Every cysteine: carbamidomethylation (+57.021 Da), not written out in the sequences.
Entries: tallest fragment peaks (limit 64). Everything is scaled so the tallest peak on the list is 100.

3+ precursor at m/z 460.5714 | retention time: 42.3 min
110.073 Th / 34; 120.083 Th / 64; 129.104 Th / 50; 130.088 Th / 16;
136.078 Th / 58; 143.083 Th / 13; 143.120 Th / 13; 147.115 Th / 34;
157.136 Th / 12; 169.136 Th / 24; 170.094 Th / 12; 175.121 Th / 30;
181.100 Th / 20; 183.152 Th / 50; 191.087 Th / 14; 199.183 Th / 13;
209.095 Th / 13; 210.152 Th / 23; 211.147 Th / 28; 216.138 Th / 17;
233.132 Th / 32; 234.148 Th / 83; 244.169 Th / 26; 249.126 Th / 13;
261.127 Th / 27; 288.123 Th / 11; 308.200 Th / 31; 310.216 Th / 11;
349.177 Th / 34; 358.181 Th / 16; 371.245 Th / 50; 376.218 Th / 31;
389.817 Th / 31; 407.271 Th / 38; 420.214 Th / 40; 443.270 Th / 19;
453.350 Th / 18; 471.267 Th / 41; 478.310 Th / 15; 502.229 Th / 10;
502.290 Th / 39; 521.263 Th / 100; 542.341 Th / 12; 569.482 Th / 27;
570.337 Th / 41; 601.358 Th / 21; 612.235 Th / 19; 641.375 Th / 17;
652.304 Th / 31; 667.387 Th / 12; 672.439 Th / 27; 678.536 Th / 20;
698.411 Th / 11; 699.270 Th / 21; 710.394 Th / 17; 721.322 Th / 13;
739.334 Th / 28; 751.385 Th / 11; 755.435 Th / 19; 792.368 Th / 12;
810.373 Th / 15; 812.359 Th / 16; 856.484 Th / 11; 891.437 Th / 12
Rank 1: YPPIVASMTADSK
ID confidence: very high
Also possible: n/a
Error: +8.8 ppm
Bonds covered: 11 of 12
Source protein: Large ribosomal subunit protein mL65 (MRPS30, Q9NP92)
Residues: 44-56
Observed mass: 1378.692 Da
Residues whose order the peaks leave open: Y1-P2
Peak labels: 521.26 [y5], 234.15 [y2], 136.08 [imm Y], 129.10 [y1-18], 183.15 [int PI-28], 570.34 [b5], 471.27 [b4], 420.21 [y4], 407.27 [int PPIV], 349.18 [y3], 147.12 [y1], 233.13 [a2], 652.30 [y6], 308.20 [int PPI], 211.15 [int PI], 739.33 [y7], 261.13 [b2], 443.27 [a4], 710.39 [b7-18], 216.14 [y2-18], 641.38 [b6], 358.18 [b3], 130.09 [y1-17], 810.37 [y8], 478.31 [int PPIVA], 721.32 [y7-18], 542.34 [a5], 891.44 [y9-18], 792.37 [y8-18], 310.22 [int PIV], 288.12 [int TAD]

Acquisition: Species sampled: Homo sapiens. Protein cleavage by trypsin. The spectra were recorded with HCD fragmentation.